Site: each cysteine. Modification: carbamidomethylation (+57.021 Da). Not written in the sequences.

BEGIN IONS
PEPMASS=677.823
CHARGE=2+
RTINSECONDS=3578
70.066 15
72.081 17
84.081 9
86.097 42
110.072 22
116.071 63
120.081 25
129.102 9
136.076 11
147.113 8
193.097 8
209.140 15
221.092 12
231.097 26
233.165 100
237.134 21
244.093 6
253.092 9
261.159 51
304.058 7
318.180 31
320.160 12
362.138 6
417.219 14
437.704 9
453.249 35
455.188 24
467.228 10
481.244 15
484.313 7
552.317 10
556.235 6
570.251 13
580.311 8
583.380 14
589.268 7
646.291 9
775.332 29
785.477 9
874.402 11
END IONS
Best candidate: FIGYVEGGDAGNR
Conf.: very strong, 99%
Close rivals: none close
Mods: none
Formula: C59H87N17O20
Monoisotopic mass: 1353.6313 Da
Matched intensity: 61%
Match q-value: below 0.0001
Source protein: Large subunit ribosomal protein L7e (CNAG_00656, J9VM66)
Location: 226-238
Taxon: Cryptococcus neoformans
Residues the ladder does not order: F1-I2, G8-D9, A10-R13
Identified fragments:
- 417.22: y_4
- 589.27: y_6
- 646.29: y_7
- 775.33: y_8
- 874.40: y_9
- 437.70: y_9++
- 261.16: b_2
- 318.18: b_3
- 481.24: b_4
- 580.31: b_5
- 233.17: a_2
- 453.25: a_4
- 552.32: a_5
- 193.10: internal GY-CO
- 221.09: internal GY
- 244.09: internal EGG
- 320.16: internal GYV
- 72.08: V immonium
- 86.10: L/I immonium
- 120.08: F immonium
- 136.08: Y immonium

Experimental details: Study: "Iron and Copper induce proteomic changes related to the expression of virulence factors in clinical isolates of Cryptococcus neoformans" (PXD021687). Sample from Cryptococcus neoformans VNI. Conditions of this sample: strain: clinical isolate 2807 (VNI); material: cytoplasmic protein extract of yeast cells; medium: minimal medium. Protease used: trypsin. Run on Q Exactive HF.